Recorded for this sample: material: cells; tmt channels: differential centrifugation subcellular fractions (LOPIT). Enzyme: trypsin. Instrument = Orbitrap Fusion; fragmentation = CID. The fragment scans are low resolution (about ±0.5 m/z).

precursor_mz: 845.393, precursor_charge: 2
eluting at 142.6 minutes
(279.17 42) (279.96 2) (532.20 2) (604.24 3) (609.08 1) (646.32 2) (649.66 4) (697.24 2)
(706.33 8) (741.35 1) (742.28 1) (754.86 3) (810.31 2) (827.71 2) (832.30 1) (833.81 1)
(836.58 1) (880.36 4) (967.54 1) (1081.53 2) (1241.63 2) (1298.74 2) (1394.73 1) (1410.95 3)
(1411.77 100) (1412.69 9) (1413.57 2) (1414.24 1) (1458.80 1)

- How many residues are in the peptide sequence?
  It has 13 residues.

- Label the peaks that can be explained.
  y2 279.17; y7 810.31; b4 646.32; b6 880.36; b7 967.54; b8 1081.53; b9 1241.63; b10 1298.74; b11 1411.77; y6-NH3 706.33; b11 isotope 1412.69

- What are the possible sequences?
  {"[+229.1629]-GPDFSFSNC[+57.0215]GLPY": 0.99}

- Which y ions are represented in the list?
  y2 and y7.

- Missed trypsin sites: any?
  No missed sites.

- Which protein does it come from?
  Coenzyme A disulfide reductase (PAPYR_10563, A0ABQ8U5N0), residues 39 to 51.